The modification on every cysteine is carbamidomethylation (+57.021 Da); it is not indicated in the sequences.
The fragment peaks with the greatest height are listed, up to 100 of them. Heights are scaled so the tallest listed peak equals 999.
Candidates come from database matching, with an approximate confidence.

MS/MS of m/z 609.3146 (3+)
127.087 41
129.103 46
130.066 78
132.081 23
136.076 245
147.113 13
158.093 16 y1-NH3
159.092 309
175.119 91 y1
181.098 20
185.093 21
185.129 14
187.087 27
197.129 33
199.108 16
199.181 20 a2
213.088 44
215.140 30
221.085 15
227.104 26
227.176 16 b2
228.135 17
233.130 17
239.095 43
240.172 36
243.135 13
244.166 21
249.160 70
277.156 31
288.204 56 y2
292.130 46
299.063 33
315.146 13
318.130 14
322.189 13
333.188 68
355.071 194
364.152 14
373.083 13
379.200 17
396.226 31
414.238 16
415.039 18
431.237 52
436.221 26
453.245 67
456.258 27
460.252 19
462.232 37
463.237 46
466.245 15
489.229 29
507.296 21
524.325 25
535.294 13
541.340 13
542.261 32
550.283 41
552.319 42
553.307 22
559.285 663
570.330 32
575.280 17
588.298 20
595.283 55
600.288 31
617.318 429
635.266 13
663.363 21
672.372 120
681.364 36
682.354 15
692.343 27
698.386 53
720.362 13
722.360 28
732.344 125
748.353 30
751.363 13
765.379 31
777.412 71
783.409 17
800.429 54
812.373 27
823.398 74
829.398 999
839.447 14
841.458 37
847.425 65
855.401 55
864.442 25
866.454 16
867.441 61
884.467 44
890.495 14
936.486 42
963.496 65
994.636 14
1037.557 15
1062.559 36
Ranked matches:
* LIDNENNASELLPDIR: fairly high, 90%
Mods: none
Chemical formula: C77H128N22O29
Calculated monoisotopic mass: 1824.9218 Da
Explained intensity: 3%
Bond coverage: 3 of 15
Protein: AraC family transcriptional regulator (HWQ14_08710, A0A7H8UD40)
Species: Enterobacter cloacae
Residues whose order the peaks leave open: D3-D14

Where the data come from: The sample under study is from Enterobacter cloacae. Sample details: strain: ATCC 23355; material: cell lysate; extract: streptavidin enrichment of click-labelled proteins. Protease: trypsin. MS used: Q Exactive Plus. Processing: isotope clusters collapsed and converted to charge 1; other peaks left as measured.